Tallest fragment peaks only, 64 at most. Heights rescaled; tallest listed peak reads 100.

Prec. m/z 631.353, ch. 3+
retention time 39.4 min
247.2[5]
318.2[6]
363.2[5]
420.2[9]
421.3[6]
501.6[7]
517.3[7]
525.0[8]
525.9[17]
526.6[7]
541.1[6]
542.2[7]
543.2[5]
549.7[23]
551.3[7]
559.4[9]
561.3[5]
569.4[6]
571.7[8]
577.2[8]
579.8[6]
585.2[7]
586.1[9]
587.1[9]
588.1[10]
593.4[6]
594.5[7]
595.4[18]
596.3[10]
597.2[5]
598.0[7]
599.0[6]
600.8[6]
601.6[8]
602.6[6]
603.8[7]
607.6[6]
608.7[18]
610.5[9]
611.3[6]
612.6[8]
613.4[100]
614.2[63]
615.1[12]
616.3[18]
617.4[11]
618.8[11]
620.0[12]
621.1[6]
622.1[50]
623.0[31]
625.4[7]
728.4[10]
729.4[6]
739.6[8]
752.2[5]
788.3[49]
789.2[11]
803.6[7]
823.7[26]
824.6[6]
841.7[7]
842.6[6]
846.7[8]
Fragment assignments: 613.4 is y4, 728.4 is y5 +D, 739.6 is y12++, 788.3 is y13++ +P, 823.7 is y14++ +A, 549.7 is y14+++, 247.2 is b2 +VF, 318.2 is b3 +A, 595.4 is y4-H2O, 525.9 is y13+++ or y8-H2O++, 729.4 is y5 isotope
Assignment: VFAPPKPSNILDYFRK (0.90)
Modified residues: none; Chemical formula: C91H138N22O22; Calculated monoisotopic mass: 1891.0356 Da; Intensity explained: 33%; Bonds covered: 5 of 15; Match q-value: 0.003; Organism: Homo sapiens; Neutral mass: 1891.037 Da

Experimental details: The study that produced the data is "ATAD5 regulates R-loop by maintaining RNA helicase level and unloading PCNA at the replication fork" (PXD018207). Organism(s): Homo sapiens. HEK293T nuclear extracts, Strep-Tactin pull-down of Strep-tagII-ATAD5, desthiobiotin elution, SDS-PAGE, in-gel trypsin digestion; EASY-nLC 1200 with PepMap C18 column, Orbitrap Fusion Lumos MS/MS. Sample details: strain: HEK293T; material: nuclear extract; treatment: bait Strep-tagII-ATAD5; extract: Strep-Tactin pull-down. The digesting enzyme was trypsin. Fragmentation: CID; instrument: Orbitrap Fusion Lumos. Fragments were measured at unit resolution, so match them within 0.5 m/z.